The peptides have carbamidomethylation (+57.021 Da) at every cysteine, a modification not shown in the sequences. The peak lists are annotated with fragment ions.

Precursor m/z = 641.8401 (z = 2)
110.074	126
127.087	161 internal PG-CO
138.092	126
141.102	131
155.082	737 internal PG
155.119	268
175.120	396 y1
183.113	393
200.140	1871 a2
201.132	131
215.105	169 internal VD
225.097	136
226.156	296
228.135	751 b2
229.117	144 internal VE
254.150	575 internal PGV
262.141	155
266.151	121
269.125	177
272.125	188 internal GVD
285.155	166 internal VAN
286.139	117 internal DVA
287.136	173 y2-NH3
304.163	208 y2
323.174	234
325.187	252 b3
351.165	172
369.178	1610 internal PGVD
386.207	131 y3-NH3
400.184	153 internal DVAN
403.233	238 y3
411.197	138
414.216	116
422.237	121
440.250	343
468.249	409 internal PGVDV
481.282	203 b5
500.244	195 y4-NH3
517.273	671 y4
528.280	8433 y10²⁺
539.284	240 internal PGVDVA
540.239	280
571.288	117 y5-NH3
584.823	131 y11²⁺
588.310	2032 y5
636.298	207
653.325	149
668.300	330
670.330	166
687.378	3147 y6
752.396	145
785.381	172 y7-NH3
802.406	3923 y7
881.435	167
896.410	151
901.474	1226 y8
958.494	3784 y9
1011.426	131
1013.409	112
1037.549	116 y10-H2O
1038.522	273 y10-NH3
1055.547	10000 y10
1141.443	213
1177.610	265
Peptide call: NLPGVDVANVER [99%]
Precursor error: -1.6 ppm
Bonds covered: 11 of 11
Neutral mass: 1281.666 Da
Residues the ladder does not order: none

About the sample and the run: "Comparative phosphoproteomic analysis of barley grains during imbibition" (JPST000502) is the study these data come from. Sample details: organism: Hordeum vulgare; strain: Golden Promise; material: embryo; extract: phosphopeptide enrichment (HAMMOC, titania). Protease for the digest: trypsin. For these measurements the instrument was TripleTOF 5600.